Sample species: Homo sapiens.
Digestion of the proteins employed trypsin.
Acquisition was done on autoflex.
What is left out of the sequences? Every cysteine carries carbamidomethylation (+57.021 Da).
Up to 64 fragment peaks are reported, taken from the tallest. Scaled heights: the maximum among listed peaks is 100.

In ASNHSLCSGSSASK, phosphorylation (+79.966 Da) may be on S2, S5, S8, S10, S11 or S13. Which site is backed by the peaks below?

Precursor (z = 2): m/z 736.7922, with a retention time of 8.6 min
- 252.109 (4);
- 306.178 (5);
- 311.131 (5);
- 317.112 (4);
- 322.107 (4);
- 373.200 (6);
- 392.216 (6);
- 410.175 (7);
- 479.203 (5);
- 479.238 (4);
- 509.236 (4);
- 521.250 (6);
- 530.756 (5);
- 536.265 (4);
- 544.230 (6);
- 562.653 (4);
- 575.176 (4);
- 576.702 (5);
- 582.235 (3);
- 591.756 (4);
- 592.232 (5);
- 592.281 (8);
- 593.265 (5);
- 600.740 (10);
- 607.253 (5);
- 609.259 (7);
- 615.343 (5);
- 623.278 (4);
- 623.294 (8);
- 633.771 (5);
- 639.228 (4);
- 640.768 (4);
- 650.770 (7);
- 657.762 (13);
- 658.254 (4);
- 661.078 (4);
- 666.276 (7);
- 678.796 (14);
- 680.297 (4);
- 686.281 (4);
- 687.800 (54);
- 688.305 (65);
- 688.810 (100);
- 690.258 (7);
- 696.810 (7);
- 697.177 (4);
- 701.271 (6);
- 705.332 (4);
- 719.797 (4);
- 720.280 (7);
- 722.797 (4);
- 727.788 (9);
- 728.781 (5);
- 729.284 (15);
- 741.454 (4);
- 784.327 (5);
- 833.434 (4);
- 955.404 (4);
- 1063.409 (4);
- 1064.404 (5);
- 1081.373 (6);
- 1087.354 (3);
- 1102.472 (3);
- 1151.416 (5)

The site that agrees with b4 at 410.175, y11^2+ at 600.740 and y12^2+ at 657.762 is S5 and not S2. Ion evidence (y7 at 623.294 and b6 at 690.258) fits S5, not S8. S5 accounts for y5 at 479.238, y7 at 623.294 and b6 at 690.258, which S10 cannot do. S5 is the modified position, so the peptide reads ASNHS[Phospho]LCSGSSASK.

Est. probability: 99%
Peak annotations: parent-H3PO4^2+ 13C2 at 688.810; parent-H3PO4^2+ 13C at 688.305; parent-H3PO4^2+ at 687.800; y12^2+ at 657.762; y11^2+ at 600.740; parent-H2O^2+ at 727.788; y7 at 623.294; b6-H3PO4 at 592.281; b6 at 690.258; b4 at 410.175; y4 at 392.216; y13^2+ at 701.271; b10 at 1081.373; y11-NH3^2+ at 592.232; b5-H3PO4 at 479.203; y5 at 479.238; y10 at 1063.409; y6 at 536.265